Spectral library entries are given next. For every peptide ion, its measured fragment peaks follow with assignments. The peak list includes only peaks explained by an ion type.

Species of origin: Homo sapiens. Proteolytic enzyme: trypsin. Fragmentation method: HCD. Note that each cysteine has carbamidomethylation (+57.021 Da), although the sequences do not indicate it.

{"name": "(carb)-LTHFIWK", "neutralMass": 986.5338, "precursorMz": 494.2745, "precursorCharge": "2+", "peak_list": [[110.072, 50, "imm(H)"], [120.081, 65, "imm(F)"], [129.102, 100, "a1"], [130.086, 41, "y1-NH3"], [147.113, 48, "y1"], [157.097, 27, "b1"], [159.092, 52, "imm(W)"], [239.113, 17, "internal-TH"], [285.134, 12, "internal-HF"], [316.163, 4, "y2-NH3"], [333.192, 25, "y2"], [365.706, 25, "y5^2"], [386.181, 19, "internal-THF"], [395.204, 23, "b3"], [398.217, 10, "internal-HFI"], [416.230, 12, "y6^2"], [446.274, 8, "y3"], [499.268, 14, "internal-THFI"], [542.274, 24, "b4"], [593.344, 16, "y4"], [655.359, 12, "b5"], [730.406, 13, "y5"], [831.450, 7, "y6"]]}
Reliability: 99%

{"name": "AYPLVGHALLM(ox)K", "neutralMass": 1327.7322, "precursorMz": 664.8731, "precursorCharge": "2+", "peak_list": [[110.072, 6, "imm(H)"], [129.103, 13, "y1-H2O"], [130.087, 5, "y1-NH3"], [136.076, 29, "imm(Y)"], [147.113, 15, "y1"], [157.098, 4, "internal-VG"], [183.150, 27, "internal-PL-CO"], [185.129, 5, "internal-AL"], [185.165, 34, "internal-LV-CO"], [207.113, 39, "a2"], [211.145, 31, "internal-PL"], [213.160, 30, "internal-LV"], [235.107, 12, "b2"], [294.148, 7, "y2"], [310.213, 4, "internal-PLV"], [332.162, 5, "b3"], [407.235, 5, "y3"], [442.754, 5, "y8^2"], [499.298, 14, "y9^2"], [515.825, 31, "y10-CH4SO^2"], [547.824, 100, "y10^2"], [591.359, 5, "y5"], [721.432, 7, "y7-CH4SO"], [728.417, 4, "y6"], [785.430, 27, "y7"], [820.500, 6, "y8-CH4SO"], [884.501, 20, "y8"], [997.576, 5, "y9"], [1094.620, 20, "y10"]]}
Reliability: 99%